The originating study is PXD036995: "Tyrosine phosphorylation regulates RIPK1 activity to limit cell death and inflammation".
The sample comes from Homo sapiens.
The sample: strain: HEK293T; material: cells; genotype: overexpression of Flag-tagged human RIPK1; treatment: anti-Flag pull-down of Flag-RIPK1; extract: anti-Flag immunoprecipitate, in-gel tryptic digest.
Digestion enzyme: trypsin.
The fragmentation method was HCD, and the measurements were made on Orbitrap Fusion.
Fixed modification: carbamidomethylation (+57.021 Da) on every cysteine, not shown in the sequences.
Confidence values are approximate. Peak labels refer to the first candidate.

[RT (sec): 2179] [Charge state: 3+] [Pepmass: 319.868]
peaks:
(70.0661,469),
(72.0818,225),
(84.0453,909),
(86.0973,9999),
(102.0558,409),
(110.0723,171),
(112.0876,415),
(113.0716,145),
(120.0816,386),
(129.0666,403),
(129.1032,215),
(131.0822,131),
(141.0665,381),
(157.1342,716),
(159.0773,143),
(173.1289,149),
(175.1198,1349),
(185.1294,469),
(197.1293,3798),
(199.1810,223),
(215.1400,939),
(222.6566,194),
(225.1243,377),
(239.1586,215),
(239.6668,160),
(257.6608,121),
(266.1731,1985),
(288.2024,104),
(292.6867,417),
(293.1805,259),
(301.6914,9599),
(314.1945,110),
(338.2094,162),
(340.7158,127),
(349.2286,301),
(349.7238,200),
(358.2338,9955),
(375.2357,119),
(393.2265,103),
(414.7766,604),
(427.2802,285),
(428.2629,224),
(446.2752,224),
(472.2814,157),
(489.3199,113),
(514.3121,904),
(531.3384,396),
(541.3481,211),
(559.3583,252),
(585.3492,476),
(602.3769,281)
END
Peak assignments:
  86.0973 imm. L/I
  358.2338 y6^2+
  301.6914 y5^2+
  266.1731 y4^2+
  175.1198 y1
  215.1400 a2
  84.0453 imm. E-H2O
  514.3121 y4-NH3
  157.1342 internal LA-CO
  414.7766 y7^2+
  585.3492 y5-NH3
  185.1294 internal LA
  292.6867 y5-H2O^2+
  112.0876 imm. R-NH3
  102.0558 a1
  531.3384 y4
  141.0665 internal AS-H2O
  225.1243 b2-H2O
  349.2286 y6-H2O^2+
  427.2802 y3-NH3
  602.3769 y5
  293.1805 y5-NH3^2+
  428.2629 internal ASLR
  239.1586 y6^3+
  349.7238 y6-NH3^2+
  222.6566 y3^2+
  338.2094 b3-H2O
  159.0773 internal AS
  131.0822 internal AS-CO
  257.6608 y4-NH3^2+
  314.1945 precursor-NH3^3+
Candidate sequences:
1. ELLASLRR 0.98
PTMs: none
Matched intensity: 85%
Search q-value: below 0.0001
Organism: Homo sapiens
Measured neutral mass: 956.582 Da
Order not shown by the fragments: L6-R7